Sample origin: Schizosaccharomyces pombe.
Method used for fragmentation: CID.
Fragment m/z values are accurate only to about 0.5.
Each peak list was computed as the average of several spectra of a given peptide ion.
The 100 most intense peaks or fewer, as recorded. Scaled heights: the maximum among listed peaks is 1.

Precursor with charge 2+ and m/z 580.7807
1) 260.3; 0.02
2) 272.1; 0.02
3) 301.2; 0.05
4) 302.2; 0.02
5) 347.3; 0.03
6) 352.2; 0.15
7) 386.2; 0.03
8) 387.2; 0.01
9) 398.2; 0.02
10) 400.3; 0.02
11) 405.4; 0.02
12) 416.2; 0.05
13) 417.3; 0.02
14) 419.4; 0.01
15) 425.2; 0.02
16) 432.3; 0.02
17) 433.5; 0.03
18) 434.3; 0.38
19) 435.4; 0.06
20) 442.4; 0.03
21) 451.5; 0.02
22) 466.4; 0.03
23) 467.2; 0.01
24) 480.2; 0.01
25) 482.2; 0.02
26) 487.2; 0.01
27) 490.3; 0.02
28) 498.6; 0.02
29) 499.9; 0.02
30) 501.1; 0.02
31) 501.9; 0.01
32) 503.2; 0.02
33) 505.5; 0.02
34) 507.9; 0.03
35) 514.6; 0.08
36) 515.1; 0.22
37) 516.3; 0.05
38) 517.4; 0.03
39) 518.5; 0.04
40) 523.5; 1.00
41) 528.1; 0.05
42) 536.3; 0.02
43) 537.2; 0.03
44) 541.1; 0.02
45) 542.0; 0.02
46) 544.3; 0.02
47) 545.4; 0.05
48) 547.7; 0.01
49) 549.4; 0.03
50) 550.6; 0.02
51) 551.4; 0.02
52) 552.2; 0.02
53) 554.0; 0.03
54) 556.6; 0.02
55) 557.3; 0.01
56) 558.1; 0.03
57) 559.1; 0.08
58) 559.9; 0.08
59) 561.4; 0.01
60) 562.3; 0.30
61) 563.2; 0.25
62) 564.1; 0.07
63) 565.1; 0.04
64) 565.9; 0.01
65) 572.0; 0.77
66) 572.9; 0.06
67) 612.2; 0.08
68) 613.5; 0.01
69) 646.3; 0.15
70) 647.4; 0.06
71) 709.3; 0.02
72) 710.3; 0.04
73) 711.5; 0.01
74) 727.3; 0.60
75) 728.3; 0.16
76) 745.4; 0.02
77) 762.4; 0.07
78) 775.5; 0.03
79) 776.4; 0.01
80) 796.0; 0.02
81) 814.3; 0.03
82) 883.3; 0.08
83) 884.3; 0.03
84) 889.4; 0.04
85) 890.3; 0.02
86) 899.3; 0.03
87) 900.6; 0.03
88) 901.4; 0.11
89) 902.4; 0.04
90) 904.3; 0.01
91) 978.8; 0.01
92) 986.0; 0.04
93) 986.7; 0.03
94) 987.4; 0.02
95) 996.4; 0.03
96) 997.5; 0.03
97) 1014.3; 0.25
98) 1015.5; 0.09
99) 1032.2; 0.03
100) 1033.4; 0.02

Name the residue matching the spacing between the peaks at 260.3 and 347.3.
A difference of 87.0 is observed; it matches serine (S), residue mass 87.0.

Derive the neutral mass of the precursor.
1159.547 Da, i.e. (m/z − 1.00728) × 2.

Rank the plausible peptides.
DRNEPDSSLK 99%

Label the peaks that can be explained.
mz,ion
260.3,y2+
347.3,y3+
386.2,b3+
416.2,y4-H2O+
417.3,y4-H2O+ isotope
434.3,y4+
435.4,y4+ isotope
515.1,b4+
523.5,y9++
549.4,y5+
572.0,p-H2O++
612.2,b5+
646.3,y6+
647.4,y6+ isotope
710.3,b6-NH3+
727.3,b6+
728.3,b6+ isotope
814.3,b7+
883.3,b8-H2O+
889.4,y8+
890.3,y8+ isotope
901.4,b8+
902.4,b8+ isotope
996.4,b9-H2O+
1014.3,b9+

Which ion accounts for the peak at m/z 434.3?
The ion at m/z 434.3 is y4+, corresponding to the last 4 residues (SSLK), charge 1+.

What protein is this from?
Actin-related protein 3 (act2, P32390), residues 226 to 235.

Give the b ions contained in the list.
b3, b4, b5, b6, b7, b8 and b9.